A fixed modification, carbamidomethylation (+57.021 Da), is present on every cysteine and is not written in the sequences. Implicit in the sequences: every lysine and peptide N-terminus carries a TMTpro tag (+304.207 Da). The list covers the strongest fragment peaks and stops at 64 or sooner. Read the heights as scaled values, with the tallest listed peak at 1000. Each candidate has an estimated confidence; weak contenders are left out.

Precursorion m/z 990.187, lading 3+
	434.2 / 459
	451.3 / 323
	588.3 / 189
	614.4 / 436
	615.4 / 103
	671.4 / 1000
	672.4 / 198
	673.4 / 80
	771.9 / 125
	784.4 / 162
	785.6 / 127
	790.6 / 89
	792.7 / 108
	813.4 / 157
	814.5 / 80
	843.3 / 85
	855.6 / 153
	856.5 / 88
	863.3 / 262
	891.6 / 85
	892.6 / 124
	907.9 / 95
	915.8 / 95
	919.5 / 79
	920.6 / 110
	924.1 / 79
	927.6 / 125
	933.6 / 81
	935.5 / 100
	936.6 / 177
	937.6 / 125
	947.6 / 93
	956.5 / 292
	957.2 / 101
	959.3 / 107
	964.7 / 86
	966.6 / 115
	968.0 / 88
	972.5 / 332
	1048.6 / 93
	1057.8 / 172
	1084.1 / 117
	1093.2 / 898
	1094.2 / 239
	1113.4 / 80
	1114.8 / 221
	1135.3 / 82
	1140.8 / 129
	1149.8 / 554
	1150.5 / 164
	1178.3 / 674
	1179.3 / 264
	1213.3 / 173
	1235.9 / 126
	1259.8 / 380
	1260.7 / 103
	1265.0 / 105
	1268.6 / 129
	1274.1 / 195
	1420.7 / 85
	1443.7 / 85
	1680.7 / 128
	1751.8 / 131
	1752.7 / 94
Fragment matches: y1 = 451.3, y2 = 614.4, y3 = 671.4, y4 = 784.4, y5 = 855.6, y21 2+ = 1268.6, b1 = 434.2, b3 = 588.3, b5 = 813.4, b11 = 1443.7, b12 2+ = 771.9, b15 2+ = 936.6, b17 2+ = 1057.8, b18 2+ = 1093.2, b19 2+ = 1149.8, b20 2+ = 1178.3, b21 2+ = 1259.8, y6-H2O = 966.6, b15-H2O 2+ = 927.6, b17-H2O 2+ = 1048.6, b18-H2O 2+ = 1084.1, b19-H2O 2+ = 1140.8, y2 13C = 615.4, y3 13C = 672.4, b5 13C = 814.5, y5 13C = 856.5
What it could be:
  EPGPQPTMEGDVLDTLEALGYK (90%)
Molecular formula: C119[13C]14H212N26[15N]4O43S; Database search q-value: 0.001; Order taken from the database: P2-G3, P4-Q5, P6-D11, L13-T15, L16-E17

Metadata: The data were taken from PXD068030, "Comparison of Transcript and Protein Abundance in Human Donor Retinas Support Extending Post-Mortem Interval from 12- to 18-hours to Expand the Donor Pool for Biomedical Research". Taxon: Homo sapiens. Retina punches were lysed in SDS/TEAB by bead beating and sonication, then S-Trap trypsin digested and TMTpro 16-plex labelled. The mixture was split into 20 online high-pH fractions, then run on low-pH 140-min RP LC on an Orbitrap Eclipse with SPS-MS3. Experimental condition: material: retina (macular punch inferior to fovea); mixed in multiplex: post-mortem interval 12 h and 18 h, 7 donors; fraction: high pH fraction 25% acetonitrile. Enzyme used for proteolysis: trypsin. Data were collected with CID fragmentation on Orbitrap Eclipse. The fragment scans are low resolution (about ±0.5 m/z).